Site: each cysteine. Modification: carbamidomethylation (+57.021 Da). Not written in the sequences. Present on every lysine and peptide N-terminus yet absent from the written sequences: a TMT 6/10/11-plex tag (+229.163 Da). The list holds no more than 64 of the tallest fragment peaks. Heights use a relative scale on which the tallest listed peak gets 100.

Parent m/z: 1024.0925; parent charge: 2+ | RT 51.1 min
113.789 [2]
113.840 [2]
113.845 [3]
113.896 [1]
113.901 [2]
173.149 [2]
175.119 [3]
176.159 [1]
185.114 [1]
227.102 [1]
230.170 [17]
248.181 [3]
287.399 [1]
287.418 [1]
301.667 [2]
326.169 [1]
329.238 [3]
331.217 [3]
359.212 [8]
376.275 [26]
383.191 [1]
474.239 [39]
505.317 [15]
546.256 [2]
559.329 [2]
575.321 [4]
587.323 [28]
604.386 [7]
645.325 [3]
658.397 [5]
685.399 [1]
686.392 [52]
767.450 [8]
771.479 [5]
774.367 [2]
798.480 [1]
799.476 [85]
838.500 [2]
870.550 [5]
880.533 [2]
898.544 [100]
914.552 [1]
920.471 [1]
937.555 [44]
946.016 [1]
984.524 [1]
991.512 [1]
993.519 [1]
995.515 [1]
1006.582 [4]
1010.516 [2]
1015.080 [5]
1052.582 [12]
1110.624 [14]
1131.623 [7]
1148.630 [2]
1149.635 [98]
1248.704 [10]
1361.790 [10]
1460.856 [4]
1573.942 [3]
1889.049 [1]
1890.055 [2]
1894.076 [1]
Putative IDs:
  EDLVLVPN[Deamidated]GIYVEK (near certain, 99%)
Share of listed intensity explained: 92%
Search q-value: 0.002
Protein match: Glycosyltransferase family 1 protein (DQK91_05445, A0A6P1ZP45)
Position in protein: 138-151
Species: Oceanidesulfovibrio marinus
Measured neutral mass: 2046.170 Da
Annotated peaks:
m/z 376.275: y1
m/z 505.317: y2
m/z 604.386: y3
m/z 767.450: y4
m/z 880.533: y5
m/z 937.555: y6
m/z 1052.582: y7
m/z 1149.635: y8
m/z 575.321: y8++
m/z 1248.704: y9
m/z 1361.790: y10
m/z 1460.856: y11
m/z 1573.942: y12
m/z 359.212: b1
m/z 474.239: b2
m/z 587.323: b3
m/z 686.392: b4
m/z 799.476: b5
m/z 898.544: b6
m/z 1110.624: b8
m/z 1131.623: y8-H2O
m/z 331.217: a1
m/z 559.329: a3
m/z 658.397: a4
m/z 771.479: a5
m/z 870.550: a6
m/z 1015.080: precursor-H2O++
m/z 383.191: int PN[Deamidated]GI
m/z 546.256: int PN[Deamidated]GIY
m/z 645.325: int PN[Deamidated]GIYV
m/z 230.170: whole tag

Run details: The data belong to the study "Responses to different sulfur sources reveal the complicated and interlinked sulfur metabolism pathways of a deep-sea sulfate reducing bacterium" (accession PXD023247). Species: Oceanidesulfovibrio marinus. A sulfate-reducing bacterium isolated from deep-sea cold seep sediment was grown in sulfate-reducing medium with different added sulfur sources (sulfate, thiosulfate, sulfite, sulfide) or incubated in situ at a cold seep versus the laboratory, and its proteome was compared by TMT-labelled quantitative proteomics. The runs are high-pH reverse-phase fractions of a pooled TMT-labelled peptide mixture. Sample conditions: run type: fraction series; strain: CS1; material: cells. Proteins were subjected to digestion with trypsin. Spectra were recorded on Q Exactive Plus using HCD fragmentation.